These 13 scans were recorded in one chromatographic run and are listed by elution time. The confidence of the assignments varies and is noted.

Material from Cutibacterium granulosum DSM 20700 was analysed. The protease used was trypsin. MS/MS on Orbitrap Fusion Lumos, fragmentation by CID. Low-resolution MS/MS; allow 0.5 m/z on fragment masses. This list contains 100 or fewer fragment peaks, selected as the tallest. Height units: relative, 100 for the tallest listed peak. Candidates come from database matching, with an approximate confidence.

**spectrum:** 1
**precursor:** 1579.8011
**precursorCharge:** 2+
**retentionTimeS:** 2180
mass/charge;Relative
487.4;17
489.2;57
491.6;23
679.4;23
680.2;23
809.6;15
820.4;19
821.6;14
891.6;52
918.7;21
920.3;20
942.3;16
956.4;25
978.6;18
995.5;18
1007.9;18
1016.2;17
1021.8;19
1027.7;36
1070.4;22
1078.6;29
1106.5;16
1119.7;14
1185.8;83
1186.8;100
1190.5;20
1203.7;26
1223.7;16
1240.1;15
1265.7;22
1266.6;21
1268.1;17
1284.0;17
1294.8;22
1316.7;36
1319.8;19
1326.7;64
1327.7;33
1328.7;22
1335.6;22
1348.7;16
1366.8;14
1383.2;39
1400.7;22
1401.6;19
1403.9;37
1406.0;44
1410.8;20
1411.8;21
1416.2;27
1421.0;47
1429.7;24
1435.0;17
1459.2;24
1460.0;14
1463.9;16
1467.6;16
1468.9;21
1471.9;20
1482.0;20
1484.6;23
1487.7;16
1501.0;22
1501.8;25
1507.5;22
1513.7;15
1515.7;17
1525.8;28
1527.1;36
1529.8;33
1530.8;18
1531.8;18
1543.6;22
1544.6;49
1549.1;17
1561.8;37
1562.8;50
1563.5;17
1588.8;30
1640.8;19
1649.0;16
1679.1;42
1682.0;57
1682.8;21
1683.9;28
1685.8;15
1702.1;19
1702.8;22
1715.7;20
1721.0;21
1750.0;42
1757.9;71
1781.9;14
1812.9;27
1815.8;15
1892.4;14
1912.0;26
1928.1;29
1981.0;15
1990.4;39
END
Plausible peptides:
1) GIKENHPDVQINLHC(cam)HSTTGVTMVTLQK isolated at M+1 (20%)
2) GIKENHPDVQIN(deam)LHC(cam)HSTTGVTMVTLQK (10%)
3) something unlisted (70%)
The 1 Da shift has two readings: isotope or deamidation.
Explained peaks (first sequence): 489.2 (y4); 679.4 (b6); 820.4 (y7); 891.6 (b8); 1203.7 (a11); 1265.7 (y12); 1266.6 (y12 M+1); 1562.8 (y14); 1812.9 (y16)

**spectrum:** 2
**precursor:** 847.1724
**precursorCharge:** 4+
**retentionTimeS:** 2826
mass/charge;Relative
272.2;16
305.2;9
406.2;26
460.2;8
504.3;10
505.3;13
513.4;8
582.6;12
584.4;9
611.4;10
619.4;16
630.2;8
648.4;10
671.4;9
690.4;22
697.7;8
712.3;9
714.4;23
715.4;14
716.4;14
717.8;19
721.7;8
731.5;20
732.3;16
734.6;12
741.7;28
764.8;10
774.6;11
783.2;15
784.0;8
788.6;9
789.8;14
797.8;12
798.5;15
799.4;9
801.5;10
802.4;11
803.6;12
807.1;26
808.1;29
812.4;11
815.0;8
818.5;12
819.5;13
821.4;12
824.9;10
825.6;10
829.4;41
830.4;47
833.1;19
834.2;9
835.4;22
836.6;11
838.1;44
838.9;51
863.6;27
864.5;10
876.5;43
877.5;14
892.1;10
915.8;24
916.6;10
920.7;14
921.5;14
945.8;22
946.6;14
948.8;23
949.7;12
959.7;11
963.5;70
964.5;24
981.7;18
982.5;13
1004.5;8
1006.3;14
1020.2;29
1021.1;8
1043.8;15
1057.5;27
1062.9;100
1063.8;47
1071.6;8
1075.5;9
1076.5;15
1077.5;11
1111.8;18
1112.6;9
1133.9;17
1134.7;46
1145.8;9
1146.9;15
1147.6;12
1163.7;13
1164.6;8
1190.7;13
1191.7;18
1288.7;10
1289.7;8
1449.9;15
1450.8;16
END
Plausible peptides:
1) AQGADVVAIHNSPDGININASC(cam)GSTHPEILQAK isolated at M+1 (75%)
2) AQGADVVAIHNSPDGININASC(cam)GSTHPEILQ(deam)AK (10%)
3) AQGADVVAIHN(deam)SPDGININASC(cam)GSTHPEILQAK (10%)
The 1 Da shift has two readings: isotope or deamidation.
Explained peaks (first sequence): 712.3 (b8); 798.5 (y7); 799.4 (y7 M+1); 825.6 (b9); 830.4 (b17(2+)); 863.6 (y16(2+)); 920.7 (y17(2+)); 1062.9 (y20(2+)); 1076.5 (b11); 1077.5 (b11 M+1); 1111.8 (y21(2+)); 1163.7 (b12 or y11-NH3)

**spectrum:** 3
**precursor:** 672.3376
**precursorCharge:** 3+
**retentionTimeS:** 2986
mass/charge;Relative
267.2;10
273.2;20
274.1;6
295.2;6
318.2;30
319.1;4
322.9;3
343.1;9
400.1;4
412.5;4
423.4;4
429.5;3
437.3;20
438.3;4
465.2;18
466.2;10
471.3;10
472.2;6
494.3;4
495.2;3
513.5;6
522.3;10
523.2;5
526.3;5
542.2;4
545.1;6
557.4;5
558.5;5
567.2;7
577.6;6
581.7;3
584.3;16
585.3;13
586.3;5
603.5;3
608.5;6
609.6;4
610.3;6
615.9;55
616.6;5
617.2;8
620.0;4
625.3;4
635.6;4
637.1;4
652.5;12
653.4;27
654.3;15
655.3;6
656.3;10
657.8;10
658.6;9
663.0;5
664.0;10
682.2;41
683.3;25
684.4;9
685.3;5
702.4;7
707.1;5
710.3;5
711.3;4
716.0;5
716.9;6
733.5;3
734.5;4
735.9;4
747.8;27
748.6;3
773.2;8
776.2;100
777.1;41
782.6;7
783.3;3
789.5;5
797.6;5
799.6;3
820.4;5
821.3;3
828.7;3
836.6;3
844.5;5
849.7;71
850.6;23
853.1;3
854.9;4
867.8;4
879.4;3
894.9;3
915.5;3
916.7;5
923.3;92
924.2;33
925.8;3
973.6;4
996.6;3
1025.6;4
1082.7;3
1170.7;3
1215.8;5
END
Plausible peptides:
1) AVFFGMGSDGTVGAN(deam)KNTIK (75%)
2) AVFFGMGSDGTVGANKN(deam)TIK (15%)
The peaks do not settle the modification site.
Explained peaks (first sequence): 318.2 (b3); 343.1 (y3-H2O); 437.3 (a4); 465.2 (b4); 522.3 (b5); 603.5 (y5); 615.9 (y18(3+)); 653.4 (b6 or y13(2+)); 682.2 (y14(2+)); 710.3 (b7); 747.8 (y15(2+)); 776.2 (y16(2+)); 789.5 (y7); 849.7 (y17(2+)); 923.3 (y18(2+))

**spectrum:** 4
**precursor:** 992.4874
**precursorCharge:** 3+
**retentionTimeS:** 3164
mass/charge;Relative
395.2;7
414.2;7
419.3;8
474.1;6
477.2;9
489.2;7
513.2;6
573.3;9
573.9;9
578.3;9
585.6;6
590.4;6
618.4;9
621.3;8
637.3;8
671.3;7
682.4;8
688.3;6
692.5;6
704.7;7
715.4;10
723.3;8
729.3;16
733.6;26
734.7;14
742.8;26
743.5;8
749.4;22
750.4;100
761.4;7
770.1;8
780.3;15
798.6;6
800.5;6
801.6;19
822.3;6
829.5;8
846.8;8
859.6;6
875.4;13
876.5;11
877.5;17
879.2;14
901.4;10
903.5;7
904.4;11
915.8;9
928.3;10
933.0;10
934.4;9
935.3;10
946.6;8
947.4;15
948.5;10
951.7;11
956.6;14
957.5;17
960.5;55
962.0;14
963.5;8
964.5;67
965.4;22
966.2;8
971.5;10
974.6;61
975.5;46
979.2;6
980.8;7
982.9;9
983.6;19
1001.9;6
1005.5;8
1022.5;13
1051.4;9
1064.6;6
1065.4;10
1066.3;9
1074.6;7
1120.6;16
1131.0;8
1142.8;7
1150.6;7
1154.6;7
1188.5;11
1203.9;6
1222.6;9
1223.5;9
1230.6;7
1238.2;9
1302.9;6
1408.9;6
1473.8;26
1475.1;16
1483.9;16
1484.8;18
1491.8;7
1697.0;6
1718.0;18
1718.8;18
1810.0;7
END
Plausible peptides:
1) SSYYVDIHVIQSVPPSNVN(deam)RDDTGSPK (55%)
2) SSYYVDIHVIQSVPPSN(deam)VNRDDTGSPK (30%)
3) something unlisted (15%)
The peaks do not settle the modification site.
Explained peaks (first sequence): 489.2 (y5); 715.4 (b6); 742.8 (y14(2+)); 875.4 (y8); 947.4 (b8-H2O or y18-H2O(2+)); 956.6 (y18(2+)); 1051.4 (b19(2+)); 1064.6 (b9); 1074.6 (y20(2+)); 1131.0 (y21(2+)); 1188.5 (y22(2+)); 1238.2 (y23(2+)); 1473.8 (b13-H2O); 1484.8 (y14); 1491.8 (b13)

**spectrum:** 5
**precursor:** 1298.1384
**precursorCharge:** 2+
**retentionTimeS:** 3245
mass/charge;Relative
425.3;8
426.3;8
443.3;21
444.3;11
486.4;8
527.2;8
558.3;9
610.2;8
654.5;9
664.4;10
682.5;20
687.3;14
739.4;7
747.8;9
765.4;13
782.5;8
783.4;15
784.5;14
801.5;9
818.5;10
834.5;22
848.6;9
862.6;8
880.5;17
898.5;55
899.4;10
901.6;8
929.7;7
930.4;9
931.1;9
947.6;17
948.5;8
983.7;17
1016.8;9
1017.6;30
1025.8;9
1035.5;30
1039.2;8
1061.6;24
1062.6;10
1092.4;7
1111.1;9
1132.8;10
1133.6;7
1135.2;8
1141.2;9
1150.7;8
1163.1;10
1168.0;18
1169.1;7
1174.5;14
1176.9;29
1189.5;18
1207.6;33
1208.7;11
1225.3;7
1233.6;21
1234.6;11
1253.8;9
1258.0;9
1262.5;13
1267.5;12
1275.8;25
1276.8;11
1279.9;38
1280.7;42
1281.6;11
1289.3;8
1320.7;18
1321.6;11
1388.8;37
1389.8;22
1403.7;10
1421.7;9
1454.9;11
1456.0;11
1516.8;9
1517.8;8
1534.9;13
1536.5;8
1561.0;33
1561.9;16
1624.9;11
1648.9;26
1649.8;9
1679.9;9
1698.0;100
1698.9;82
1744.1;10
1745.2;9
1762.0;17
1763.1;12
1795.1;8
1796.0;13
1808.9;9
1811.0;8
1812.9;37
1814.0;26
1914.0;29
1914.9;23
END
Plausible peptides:
1) ASTATLHTN(deam)HGDITLNLFEDQAPK (99%)
Modifications: deamidation on N9; Chemical formula: C112H175N31O40; Share of listed intensity explained: 63%
Explained peaks: 425.3 (y4-H2O); 426.3 (y4-NH3); 443.3 (y4); 558.3 (y5); 654.5 (a7); 664.4 (b7-H2O); 682.5 (b7); 687.3 (y6); 765.4 (b8-H2O); 783.4 (b8); 834.5 (y7); 880.5 (b9-H2O); 898.5 (b9); 899.4 (b9 M+1); 929.7 (y8-H2O); 947.6 (y8); 948.5 (y8 M+1); 1017.6 (b10-H2O); 1035.5 (b10); 1061.6 (y9); 1062.6 (y9 M+1); 1092.4 (b11); 1207.6 (b12); 1208.7 (b12 M+1); 1225.3 (b23(2+)); 1275.8 (y11); 1276.8 (y11 M+1); 1289.3 (precursor-H2O(2+)); 1320.7 (b13); 1321.6 (b13 M+1); 1388.8 (y12); 1389.8 (y12 M+1); 1403.7 (b14-H2O); 1421.7 (b14); 1516.8 (b15-H2O); 1534.9 (b15); 1561.0 (y14); 1561.9 (y14 M+1); 1648.9 (b16); 1649.8 (b16 M+1); 1698.0 (y15); 1698.9 (y15 M+1); 1762.0 (b17); 1763.1 (b17 M+1); 1796.0 (y16-NH3); 1812.9 (y16); 1814.0 (y16 M+1); 1914.0 (y17); 1914.9 (y17 M+1)

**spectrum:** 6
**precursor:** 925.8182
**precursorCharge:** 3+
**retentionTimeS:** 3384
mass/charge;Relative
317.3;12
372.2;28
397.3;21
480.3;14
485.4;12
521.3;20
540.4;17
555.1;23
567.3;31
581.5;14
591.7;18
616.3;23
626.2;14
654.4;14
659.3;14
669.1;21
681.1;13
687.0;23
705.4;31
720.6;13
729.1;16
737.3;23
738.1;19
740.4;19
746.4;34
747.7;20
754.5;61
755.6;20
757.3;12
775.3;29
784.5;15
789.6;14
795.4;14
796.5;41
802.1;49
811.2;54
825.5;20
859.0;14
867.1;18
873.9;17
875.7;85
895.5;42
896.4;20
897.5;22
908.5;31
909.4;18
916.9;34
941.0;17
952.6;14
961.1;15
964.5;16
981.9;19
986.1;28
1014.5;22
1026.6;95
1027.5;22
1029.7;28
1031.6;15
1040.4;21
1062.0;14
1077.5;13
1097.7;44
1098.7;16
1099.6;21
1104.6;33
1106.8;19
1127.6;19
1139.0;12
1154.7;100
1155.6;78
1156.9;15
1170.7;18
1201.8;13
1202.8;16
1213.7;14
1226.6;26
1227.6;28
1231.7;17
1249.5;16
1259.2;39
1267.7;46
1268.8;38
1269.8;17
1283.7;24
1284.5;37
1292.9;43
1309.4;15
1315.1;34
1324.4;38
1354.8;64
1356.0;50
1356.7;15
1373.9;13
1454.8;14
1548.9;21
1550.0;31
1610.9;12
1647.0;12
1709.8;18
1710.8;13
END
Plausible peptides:
1) KENPGQNVFLVGHSLGAMTVQSYGIK isolated at M+1 (99%)
Modifications: none; Chemical formula: C123H196N34O37S; Share of listed intensity explained: 47%
Explained peaks: 317.3 (y3); 372.2 (b3); 480.3 (y4); 567.3 (y5); 654.4 (b6); 740.4 (a7); 746.4 (y14(2+)); 754.5 (b14(2+)); 775.3 (y15(2+)); 802.1 (y23(3+) or b15-H2O(2+)); 811.2 (b15(2+)); 895.5 (y8); 896.4 (y8 M+1); 1014.5 (b9); 1026.6 (y9); 1027.5 (y9 M+1); 1031.6 (b20-H2O(2+)); 1097.7 (y10); 1098.7 (y10 M+1); 1099.6 (a10); 1104.6 (b21(2+)); 1127.6 (b10); 1154.7 (y11); 1155.6 (y11 M+1); 1226.6 (b11); 1259.2 (y24(2+)); 1267.7 (y12); 1268.8 (y12 M+1); 1283.7 (b12); 1315.1 (b25(2+)); 1354.8 (y13); 1356.0 (y13 M+1); 1548.9 (y15)

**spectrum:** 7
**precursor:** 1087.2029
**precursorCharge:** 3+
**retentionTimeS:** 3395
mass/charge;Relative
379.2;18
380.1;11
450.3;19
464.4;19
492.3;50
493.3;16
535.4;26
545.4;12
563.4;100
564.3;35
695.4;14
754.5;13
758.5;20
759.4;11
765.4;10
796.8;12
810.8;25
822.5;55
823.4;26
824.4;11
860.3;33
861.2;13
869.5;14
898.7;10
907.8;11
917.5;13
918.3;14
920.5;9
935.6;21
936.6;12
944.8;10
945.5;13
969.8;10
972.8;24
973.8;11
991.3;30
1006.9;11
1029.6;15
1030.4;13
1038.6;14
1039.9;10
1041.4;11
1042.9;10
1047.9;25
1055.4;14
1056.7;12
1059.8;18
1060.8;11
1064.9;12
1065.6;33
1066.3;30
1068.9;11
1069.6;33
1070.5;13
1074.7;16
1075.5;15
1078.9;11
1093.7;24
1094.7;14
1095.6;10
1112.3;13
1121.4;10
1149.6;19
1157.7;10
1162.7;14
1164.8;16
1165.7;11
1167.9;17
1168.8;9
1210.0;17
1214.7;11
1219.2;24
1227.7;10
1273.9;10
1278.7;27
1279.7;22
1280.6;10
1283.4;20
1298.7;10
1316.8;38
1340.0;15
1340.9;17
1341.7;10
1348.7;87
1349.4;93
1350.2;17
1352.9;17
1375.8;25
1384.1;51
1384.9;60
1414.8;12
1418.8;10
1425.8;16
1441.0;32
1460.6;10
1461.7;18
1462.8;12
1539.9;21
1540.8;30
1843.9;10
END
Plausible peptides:
1) LGAHLAPGTTVMHEGFVN(deam)FNAGTLGASM(ox)VEGR isolated at M+1 (85%)
2) something unlisted (15%)
Modifications: deamidation on N18 and oxidation on M28; Chemical formula: C141H220N40O45S2; Share of listed intensity explained: 44%
Explained peaks: 379.2 (b4); 492.3 (b5); 493.3 (b5 M+1); 535.4 (a6); 545.4 (b6-H2O); 563.4 (b6); 564.3 (b6 M+1); 765.4 (y7); 810.8 (b16(2+)); 822.5 (y8); 823.4 (y8 M+1); 860.3 (b17(2+)); 935.6 (y9); 936.6 (y9 M+1); 991.3 (b19(2+)); 1074.7 (b21-H2O(2+)); 1093.7 (y11); 1094.7 (y11 M+1); 1121.4 (y21(2+)); 1162.7 (b23(2+)); 1164.8 (y12); 1165.7 (y12 M+1); 1219.2 (b24(2+)); 1278.7 (y13); 1279.7 (y13 M+1); 1283.4 (b26(2+)); 1348.7 (y26(2+)); 1384.1 (y27(2+)); 1425.8 (y14); 1441.0 (y28(2+)); 1540.8 (y15); 1843.9 (y18)

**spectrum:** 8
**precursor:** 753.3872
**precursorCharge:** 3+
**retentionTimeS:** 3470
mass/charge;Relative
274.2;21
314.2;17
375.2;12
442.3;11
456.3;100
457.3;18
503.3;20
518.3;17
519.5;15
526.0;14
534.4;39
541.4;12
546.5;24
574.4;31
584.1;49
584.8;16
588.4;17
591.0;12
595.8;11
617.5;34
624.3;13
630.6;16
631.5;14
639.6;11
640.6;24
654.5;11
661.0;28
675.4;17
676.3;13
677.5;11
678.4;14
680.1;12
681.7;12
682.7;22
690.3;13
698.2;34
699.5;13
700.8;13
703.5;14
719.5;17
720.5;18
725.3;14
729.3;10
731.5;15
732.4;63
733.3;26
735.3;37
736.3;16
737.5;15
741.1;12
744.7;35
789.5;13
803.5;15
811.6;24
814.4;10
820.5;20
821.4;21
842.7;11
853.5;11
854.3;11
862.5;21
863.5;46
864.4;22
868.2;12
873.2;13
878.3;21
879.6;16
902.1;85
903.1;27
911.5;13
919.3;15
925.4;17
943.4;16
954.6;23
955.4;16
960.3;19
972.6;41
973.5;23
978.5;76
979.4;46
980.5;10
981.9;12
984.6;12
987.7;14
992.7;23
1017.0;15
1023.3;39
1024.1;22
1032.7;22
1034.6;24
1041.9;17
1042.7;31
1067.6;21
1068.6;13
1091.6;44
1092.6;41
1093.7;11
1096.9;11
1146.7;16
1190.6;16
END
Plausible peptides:
1) LVTPDKDGQIVLDMDDEVVR isolated at M+1 (99%)
Modifications: none; Chemical formula: C96H161N25O35S; Share of listed intensity explained: 34%
Explained peaks: 274.2 (y2); 314.2 (b3); 534.4 (b10(2+)); 584.1 (b11(2+)); 595.8 (y10(2+)); 617.5 (y5); 640.6 (b12(2+)); 654.5 (b6); 698.2 (b13(2+)); 732.4 (y6); 733.3 (y6 M+1); 863.5 (y7); 864.4 (y7 M+1); 954.6 (b9); 955.4 (b9 M+1); 972.6 (y17(2+)); 978.5 (y8); 979.4 (y8 M+1); 992.7 (b18(2+)); 1023.3 (y18(2+)); 1067.6 (b10); 1068.6 (b10 M+1); 1091.6 (y9); 1190.6 (y10)

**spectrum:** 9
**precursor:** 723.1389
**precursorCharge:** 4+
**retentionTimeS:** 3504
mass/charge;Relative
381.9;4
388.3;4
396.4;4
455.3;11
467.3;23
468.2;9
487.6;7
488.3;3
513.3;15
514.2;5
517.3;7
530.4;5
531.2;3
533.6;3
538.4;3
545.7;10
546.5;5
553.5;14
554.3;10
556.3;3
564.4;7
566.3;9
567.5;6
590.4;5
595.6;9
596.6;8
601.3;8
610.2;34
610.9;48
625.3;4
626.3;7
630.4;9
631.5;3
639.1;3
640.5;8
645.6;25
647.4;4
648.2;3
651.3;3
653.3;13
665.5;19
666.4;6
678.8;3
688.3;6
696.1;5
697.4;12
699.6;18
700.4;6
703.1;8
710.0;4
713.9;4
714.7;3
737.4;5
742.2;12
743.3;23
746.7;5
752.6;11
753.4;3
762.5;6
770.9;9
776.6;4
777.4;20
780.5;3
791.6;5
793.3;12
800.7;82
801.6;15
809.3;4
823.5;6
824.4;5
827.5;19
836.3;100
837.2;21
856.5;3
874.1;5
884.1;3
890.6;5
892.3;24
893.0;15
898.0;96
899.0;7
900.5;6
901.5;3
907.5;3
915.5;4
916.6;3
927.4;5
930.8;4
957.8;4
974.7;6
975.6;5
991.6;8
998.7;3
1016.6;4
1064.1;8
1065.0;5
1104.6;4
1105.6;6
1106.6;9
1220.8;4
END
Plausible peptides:
1) VVAGKPLPPDMLADSPEDVLAGADNLRK isolated at M+1 (90%)
2) VVAGKPLPPDMLADSPEDVLAGADN(deam)LRK (10%)
The 1 Da shift has two readings: isotope or deamidation.
Modifications: none; Chemical formula: C126H210N34O41S; Share of listed intensity explained: 47%
Explained peaks (first sequence): 455.3 (b5); 513.3 (y4-NH3); 514.2 (y4-NH3 M+1); 530.4 (y4); 553.5 (b11(2+)); 595.6 (y17(3+)); 610.2 (b12(2+)); 645.6 (b13(2+) or y5); 665.5 (b7); 666.4 (b7 M+1); 699.6 (y13(2+)); 742.2 (y21(3+)); 743.3 (y14(2+)); 762.5 (b8); 800.7 (y15(2+)); 836.3 (y16(2+)); 898.0 (y26(3+)); 974.7 (b10); 975.6 (b10 M+1); 1064.1 (y20(2+)); 1105.6 (b11)

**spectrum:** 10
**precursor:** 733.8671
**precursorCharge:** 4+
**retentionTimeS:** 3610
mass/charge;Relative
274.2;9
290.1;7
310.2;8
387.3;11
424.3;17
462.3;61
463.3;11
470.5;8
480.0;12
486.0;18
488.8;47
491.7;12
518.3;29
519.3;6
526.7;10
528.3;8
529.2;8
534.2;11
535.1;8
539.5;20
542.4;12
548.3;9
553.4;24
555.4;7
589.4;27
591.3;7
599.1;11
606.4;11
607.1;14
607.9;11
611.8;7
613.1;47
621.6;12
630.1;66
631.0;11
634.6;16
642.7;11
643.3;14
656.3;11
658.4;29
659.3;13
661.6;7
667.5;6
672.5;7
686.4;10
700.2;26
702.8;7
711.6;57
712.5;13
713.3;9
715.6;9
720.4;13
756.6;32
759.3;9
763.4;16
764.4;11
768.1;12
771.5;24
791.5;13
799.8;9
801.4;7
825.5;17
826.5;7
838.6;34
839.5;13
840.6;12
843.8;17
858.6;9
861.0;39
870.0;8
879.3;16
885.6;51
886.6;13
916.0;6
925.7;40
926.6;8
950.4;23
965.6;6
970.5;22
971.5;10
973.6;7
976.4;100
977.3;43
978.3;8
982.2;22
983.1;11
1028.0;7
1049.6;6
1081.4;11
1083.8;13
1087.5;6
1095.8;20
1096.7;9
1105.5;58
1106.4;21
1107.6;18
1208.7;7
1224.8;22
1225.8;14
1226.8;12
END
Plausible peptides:
1) RLGVIGAN(deam)GMIEADIYGNVNSTHVMGSR (85%)
2) something unlisted (15%)
Modifications: deamidation on N8; Chemical formula: C123H202N38O41S2; Share of listed intensity explained: 25%
Explained peaks: 310.2 (b3-NH3); 539.5 (b5); 542.4 (b11(2+)); 607.1 (b12(2+)); 630.1 (y12(2+)); 667.5 (b7); 686.4 (y6); 700.2 (b14(2+)); 711.6 (y13(2+)); 756.6 (b15(2+)); 768.1 (y14(2+)); 825.5 (y15(2+)); 861.0 (y16(2+)); 925.7 (y17(2+)); 970.5 (b10); 971.5 (b10 M+1); 982.2 (y18(2+)); 1083.8 (b11); 1087.5 (y10)

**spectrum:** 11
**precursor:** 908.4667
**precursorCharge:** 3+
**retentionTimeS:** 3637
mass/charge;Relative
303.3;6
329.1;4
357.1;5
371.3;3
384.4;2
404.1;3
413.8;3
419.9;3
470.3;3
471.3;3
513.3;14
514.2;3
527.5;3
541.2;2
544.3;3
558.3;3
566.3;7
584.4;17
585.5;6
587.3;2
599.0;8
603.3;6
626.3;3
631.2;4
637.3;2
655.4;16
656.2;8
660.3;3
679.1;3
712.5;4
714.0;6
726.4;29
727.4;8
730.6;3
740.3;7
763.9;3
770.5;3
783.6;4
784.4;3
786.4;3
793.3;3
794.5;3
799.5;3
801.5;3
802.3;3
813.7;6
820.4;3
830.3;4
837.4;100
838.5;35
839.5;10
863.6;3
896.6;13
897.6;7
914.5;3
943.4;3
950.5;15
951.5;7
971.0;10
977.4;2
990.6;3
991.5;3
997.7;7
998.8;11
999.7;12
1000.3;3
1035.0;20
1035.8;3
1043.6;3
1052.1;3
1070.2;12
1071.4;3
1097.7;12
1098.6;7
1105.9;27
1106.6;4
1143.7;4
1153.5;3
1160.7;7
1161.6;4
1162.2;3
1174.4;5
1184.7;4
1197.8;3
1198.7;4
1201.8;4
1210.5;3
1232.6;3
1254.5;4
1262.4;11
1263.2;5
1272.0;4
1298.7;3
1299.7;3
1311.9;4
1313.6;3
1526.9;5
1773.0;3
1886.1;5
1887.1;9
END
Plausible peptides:
1) AKEAIAAAGITADDLDVFIPHQANDR isolated at M+1 (99%)
Modifications: none; Chemical formula: C118H188N34O40; Share of listed intensity explained: 66%
Explained peaks: 329.1 (b3); 404.1 (y3); 513.3 (b5); 514.2 (b5 M+1); 584.4 (b6); 585.5 (b6 M+1); 599.0 (y10(2+)); 603.3 (y5); 655.4 (b7); 656.2 (b7 M+1); 726.4 (b8); 727.4 (b8 M+1); 763.9 (b16(2+)); 770.5 (y13(2+)); 783.6 (b9); 820.4 (y7-NH3); 837.4 (y7); 838.5 (y7 M+1); 863.6 (y15(2+)); 896.6 (b10); 897.6 (b10 M+1); 950.5 (y8); 951.5 (y8 M+1); 971.0 (y17(2+)); 997.7 (b11); 998.8 (y18(2+)); 1035.0 (y19(2+)); 1070.2 (y20(2+)); 1097.7 (y9); 1098.6 (y9 M+1); 1105.9 (y21(2+)); 1162.2 (y22(2+)); 1197.8 (y23(2+)); 1262.4 (y24(2+)); 1298.7 (b14); 1526.9 (b16); 1773.0 (b18); 1886.1 (b19)

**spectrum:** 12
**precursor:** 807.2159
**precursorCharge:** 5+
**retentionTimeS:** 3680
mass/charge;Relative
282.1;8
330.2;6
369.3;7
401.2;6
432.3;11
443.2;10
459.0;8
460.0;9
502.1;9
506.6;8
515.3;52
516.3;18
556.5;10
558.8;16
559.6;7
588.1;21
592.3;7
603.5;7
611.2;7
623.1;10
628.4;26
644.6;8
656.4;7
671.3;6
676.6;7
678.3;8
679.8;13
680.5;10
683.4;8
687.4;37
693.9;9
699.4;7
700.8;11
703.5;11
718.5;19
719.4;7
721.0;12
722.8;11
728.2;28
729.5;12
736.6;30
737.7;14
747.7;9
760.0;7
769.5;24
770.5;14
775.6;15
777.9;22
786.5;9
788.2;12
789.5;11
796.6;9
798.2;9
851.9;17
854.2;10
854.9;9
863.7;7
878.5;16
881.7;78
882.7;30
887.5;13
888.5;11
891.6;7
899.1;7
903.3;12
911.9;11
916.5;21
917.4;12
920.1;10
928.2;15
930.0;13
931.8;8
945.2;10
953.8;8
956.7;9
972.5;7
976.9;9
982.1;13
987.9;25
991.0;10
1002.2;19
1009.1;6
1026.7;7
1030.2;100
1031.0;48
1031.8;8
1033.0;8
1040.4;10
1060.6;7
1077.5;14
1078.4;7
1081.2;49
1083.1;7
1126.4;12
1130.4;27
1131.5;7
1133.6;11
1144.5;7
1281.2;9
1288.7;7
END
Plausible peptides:
1) IRQDNAAFLSQNITEAVTPTVPEGYVHVYHQYTIR isolated at M+1 (30%)
2) IRQDNAAFLSQNITEAVTPTVPEGYVHVYHQ(deam)YTIR (25%)
3) something unlisted (45%)
Explained peaks (first sequence): 459.0 (b8(2+)); 515.3 (b9(2+)); 558.8 (b10(2+)); 623.1 (b11(2+)); 679.8 (b12(2+)); 687.4 (y17(3+)); 721.0 (y18(3+)); 736.6 (b13(2+)); 769.5 (b7); 770.5 (b7 M+1); 881.7 (y14(2+)); 916.5 (b8); 917.4 (b8 M+1); 1026.7 (b19-H2O(2+)); 1030.2 (y17(2+)); 1130.4 (y19(2+))

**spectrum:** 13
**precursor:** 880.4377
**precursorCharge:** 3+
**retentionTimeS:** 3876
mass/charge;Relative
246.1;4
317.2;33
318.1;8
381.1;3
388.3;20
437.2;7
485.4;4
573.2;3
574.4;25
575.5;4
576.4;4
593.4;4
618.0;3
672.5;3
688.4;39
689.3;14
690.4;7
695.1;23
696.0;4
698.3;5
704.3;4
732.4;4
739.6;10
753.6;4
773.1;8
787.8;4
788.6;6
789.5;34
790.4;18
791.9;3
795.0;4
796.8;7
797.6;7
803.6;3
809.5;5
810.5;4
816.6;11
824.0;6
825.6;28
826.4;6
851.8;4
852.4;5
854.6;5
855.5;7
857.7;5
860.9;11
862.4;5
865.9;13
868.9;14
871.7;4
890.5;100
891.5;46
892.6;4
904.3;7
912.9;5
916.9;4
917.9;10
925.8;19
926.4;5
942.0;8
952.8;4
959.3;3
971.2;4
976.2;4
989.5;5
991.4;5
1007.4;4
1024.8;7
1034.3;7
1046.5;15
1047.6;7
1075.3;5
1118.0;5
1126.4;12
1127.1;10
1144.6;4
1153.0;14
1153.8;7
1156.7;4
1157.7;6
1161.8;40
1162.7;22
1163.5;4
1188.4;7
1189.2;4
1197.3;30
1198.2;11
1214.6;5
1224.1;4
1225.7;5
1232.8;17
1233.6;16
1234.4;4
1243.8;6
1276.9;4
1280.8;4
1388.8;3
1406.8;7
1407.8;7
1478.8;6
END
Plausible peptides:
1) NVLYTVIHESSYADGVTTNWAAAR isolated at M+1 (95%)
Modifications: none; Chemical formula: C117H176N32O38; Share of listed intensity explained: 60%
Explained peaks: 246.1 (y2); 317.2 (y3); 388.3 (y4); 574.4 (y5); 575.5 (y5 M+1); 688.4 (y6); 689.3 (y6 M+1); 695.1 (b12-H2O(2+)); 739.6 (b13(2+)); 789.5 (y7); 790.4 (y7 M+1); 816.6 (b15-H2O(2+)); 825.6 (b15(2+)); 865.9 (b16-H2O(2+)); 890.5 (y8); 891.5 (y8 M+1); 925.8 (b17(2+)); 976.2 (b18(2+)); 989.5 (y9); 1046.5 (y10); 1047.6 (y10 M+1); 1126.4 (b20(2+)); 1144.6 (y11-NH3); 1161.8 (b21(2+)); 1197.3 (b22(2+)); 1214.6 (y12-H2O); 1225.7 (b11-H2O); 1232.8 (b23(2+) or y12); 1243.8 (b11); 1388.8 (b12-H2O); 1406.8 (b12); 1407.8 (b12 M+1)